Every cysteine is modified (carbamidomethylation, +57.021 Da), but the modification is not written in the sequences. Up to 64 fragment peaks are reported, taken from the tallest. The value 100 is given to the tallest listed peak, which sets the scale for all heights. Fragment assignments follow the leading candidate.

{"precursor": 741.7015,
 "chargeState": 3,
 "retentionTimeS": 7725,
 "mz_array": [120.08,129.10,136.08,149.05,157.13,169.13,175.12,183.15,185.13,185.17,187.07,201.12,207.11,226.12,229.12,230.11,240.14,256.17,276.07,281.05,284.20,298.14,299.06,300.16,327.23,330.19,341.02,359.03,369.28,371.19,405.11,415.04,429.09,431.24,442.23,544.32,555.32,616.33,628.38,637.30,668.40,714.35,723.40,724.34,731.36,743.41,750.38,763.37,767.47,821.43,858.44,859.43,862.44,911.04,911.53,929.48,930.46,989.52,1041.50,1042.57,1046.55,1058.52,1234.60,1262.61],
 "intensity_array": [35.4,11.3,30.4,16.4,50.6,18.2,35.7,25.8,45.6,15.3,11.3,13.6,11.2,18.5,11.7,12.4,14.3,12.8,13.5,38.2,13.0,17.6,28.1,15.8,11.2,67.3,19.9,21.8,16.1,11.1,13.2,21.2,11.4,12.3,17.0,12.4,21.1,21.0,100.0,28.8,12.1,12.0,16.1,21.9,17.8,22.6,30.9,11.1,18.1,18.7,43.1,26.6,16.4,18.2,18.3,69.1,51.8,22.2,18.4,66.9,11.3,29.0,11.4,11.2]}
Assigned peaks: y1 +R = 175.12; y5 = 637.30; y6 +L = 750.38; y7 +A = 821.43; y9 +PA = 989.52; y10 +G = 1046.55; y12 +TD = 1262.61; b7 = 763.37; b8 +V = 862.44; b12 = 1234.60; b2-H2O = 240.14; b3-NH3 = 298.14; F immonium = 120.08
Suggested sequence: KEGFEATVVTDGPAALAEFDR
Confidence in the match: strong
Calculated mass: 2222.0855 Da | Mass error: -1.3 ppm | Explained intensity: 17% | Bonds covered: 9 of 20 | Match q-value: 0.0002 | Protein match: Sensory transduction protein RegX3 (regX3, P9WGL9) | Protein's organism: Mycobacterium tuberculosis | Neutral mass: 2222.083 Da | Residues whose order the peaks leave open: K1-T7, T10-D11, P13-A14, A17-D20

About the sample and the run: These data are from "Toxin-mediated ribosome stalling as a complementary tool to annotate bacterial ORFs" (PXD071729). The sample originates from Mycobacterium tuberculosis H37Rv. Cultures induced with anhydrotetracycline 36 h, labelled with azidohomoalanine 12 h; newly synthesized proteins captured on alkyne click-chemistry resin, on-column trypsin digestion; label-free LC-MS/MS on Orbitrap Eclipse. Proteins were subjected to digestion with trypsin. The measurements were made on Orbitrap Eclipse.